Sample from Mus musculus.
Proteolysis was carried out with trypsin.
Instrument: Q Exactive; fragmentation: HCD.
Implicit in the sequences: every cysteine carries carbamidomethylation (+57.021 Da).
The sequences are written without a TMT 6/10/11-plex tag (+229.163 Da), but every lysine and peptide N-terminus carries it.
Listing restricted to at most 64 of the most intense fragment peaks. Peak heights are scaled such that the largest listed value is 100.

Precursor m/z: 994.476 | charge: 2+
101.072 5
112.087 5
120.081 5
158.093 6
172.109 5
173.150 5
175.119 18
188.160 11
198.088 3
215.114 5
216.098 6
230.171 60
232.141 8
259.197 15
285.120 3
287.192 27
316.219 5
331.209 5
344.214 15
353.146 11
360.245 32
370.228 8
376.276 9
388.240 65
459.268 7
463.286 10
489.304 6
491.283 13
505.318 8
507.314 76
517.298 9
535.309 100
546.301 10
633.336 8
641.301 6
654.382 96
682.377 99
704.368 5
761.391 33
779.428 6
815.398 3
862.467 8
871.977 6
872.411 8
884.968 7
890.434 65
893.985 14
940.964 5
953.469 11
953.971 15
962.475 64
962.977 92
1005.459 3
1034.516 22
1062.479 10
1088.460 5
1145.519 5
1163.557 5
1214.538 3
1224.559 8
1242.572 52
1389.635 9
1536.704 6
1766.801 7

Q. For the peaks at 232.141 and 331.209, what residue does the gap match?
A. Measured gap 99.068 versus residue mass 99.068: a match to valine (V).

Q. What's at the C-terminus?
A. R = arginine.

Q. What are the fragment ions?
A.
y1+	175.119
y2+	232.141
y3+	331.209
y4+	459.268
y5+	546.301
y6+	633.336
y7+	704.368
y8+	761.391
y9+	890.434
y10+	1005.459
y11+	1062.479
b1+	287.192
b2+	388.240
b3+	535.309
b4+	682.377
b5+	779.428
y1-NH3+	158.093
y2-NH3+	215.114
y12-CH4SO+	1145.519
y13-CH4SO+	1242.572
y14-CH4SO+	1389.635
y15-CH4SO+	1536.704
b2-H2O+	370.228
b3-H2O+	517.298
b6-CH4SO+	862.467
b8-CH4SO+	1034.516
b9-CH4SO+	1163.557
a1+	259.197
a2+	360.245
a3+	507.314
a4+	654.382
precursor-CH4SO++	962.475
int(SQ-H2O)	198.088
int(SQ)	216.098
Q immonium	101.072
R-NH3 immonium	112.087
F immonium	120.081
intact tag	230.171
precursor-CH4SO++ isotope	962.977

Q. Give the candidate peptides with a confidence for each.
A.
  GTFFPM[+15.9949]GDEGASSQVGR: near certain

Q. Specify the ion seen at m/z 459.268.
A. The annotation at m/z 459.268 is y4+, which stands for the last 4 residues (QVGR), charge 1+.

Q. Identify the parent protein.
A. Protein deacetylase HDAC6 (Hdac6, Q9Z2V5), residues 676 to 692.

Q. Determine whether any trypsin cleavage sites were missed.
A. None present.

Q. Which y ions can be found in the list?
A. y1, y2, y3, y4, y5, y6, y7, y8, y9, y10 and y11.